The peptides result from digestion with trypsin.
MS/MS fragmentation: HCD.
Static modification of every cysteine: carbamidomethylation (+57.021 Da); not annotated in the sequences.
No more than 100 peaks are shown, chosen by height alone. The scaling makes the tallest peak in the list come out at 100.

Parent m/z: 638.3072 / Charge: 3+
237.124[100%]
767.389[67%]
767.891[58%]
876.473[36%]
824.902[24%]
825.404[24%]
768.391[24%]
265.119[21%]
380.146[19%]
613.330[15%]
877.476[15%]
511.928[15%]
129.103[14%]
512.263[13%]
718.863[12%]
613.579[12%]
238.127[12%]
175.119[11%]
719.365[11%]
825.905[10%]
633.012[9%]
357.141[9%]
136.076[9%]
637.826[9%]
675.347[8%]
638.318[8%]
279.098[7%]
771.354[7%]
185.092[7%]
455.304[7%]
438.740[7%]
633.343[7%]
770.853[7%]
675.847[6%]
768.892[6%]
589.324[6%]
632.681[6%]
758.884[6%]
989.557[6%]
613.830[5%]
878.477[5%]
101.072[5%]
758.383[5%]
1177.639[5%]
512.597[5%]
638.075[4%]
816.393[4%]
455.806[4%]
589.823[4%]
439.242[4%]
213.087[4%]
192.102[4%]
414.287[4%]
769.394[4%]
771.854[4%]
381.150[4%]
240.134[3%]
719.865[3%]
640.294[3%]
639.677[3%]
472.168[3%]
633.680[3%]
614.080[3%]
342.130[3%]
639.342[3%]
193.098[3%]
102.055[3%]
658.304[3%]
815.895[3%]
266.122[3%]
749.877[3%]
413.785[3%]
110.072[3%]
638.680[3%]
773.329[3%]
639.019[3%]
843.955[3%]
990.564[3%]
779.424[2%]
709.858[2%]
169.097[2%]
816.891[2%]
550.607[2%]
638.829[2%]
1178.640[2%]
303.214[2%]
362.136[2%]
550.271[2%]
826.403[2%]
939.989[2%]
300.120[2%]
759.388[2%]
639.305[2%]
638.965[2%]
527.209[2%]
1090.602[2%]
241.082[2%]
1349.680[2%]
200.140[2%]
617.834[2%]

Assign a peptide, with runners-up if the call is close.
  TYDPSGDSTLPTCSKKR [almost certain]

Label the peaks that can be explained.
136.076 (Imm-Y); 175.119 (y1); 185.092 (PS internal); 213.087 (DP internal); 237.124 (a2); 238.127 (a2 iso1); 265.119 (b2); 266.122 (b2 iso1); 279.098 (YD internal); 300.120 (DPS internal); 303.214 (y2); 357.141 (DPSG internal); 362.136 (b3-H2O); 380.146 (b3); 381.150 (b3 iso1); 414.287 (y3-NH3); 438.740 (y7(2+)); 439.242 (y7(2+) iso1); 511.928 (y14(3+)); 512.263 (y14(3+) iso1); 512.597 (y14(3+) iso2); 550.271 (y15(3+)); 550.607 (y15(3+) iso1); 589.324 (y10(2+)); 589.823 (y10(2+) iso1); 675.347 (y12(2+)); 675.847 (y12(2+) iso1); 709.858 (y13-H2O(2+)); 718.863 (y13(2+)); 719.365 (y13(2+) iso1); 719.865 (y13(2+) iso2); 758.383 (y14-H2O(2+)); 758.884 (y14-H2O(2+) iso1); 759.388 (y14-H2O(2+) iso2); 767.389 (y14(2+)); 767.891 (y14(2+) iso1); 768.391 (y14(2+) iso2); 768.892 (y14(2+) iso3); 779.424 (y6); 815.895 (y15-H2O(2+)); 816.393 (y15-NH3(2+)); 816.891 (y15-NH3(2+) iso1); 824.902 (y15(2+)); 825.404 (y15(2+) iso1); 825.905 (y15(2+) iso2); 826.403 (y15(2+) iso3); 876.473 (y7); 877.476 (y7 iso1); 878.477 (y7 iso2); 989.557 (y8); 990.564 (y8 iso1); 1090.602 (y9); 1177.639 (y10); 1178.640 (y10 iso1); 1349.680 (y12)